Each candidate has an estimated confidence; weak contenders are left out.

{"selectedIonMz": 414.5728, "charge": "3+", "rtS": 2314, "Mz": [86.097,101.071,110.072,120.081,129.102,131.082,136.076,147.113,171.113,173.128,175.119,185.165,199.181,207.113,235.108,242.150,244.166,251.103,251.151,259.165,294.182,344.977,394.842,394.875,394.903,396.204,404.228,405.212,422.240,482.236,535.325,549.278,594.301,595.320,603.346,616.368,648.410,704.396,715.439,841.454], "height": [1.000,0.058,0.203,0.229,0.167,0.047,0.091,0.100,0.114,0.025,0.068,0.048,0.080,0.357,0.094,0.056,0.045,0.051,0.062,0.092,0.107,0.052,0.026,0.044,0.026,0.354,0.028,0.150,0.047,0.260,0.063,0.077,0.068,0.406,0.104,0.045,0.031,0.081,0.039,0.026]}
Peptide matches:
1. (cam)-TIHGQIIQFK [40%]
2. TIH(cam)GQIIQFK [30%]
Localization is not certain.
Measured neutral mass: 1240.697 Da
Annotated peaks for the first candidate:
  86.097 imm. L/I
  120.081 imm. F
  110.072 imm. H
  129.102 y1-H2O
  405.212 y3-NH3
  294.182 y2
  147.113 y1
  594.301 b5
  535.325 y4
  251.151 int(IH)
  101.071 imm. Q
  242.150 int(QI)
  131.082 a1
  422.240 y3
  244.166 a2
  648.410 y5
  404.228 y3-H2O

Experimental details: The biological source of the sample is Schistosoma mansoni. Conditions of this sample: material: esophageal fragment; time: adult, 45 days after mouse infection. Cleavage enzyme: trypsin.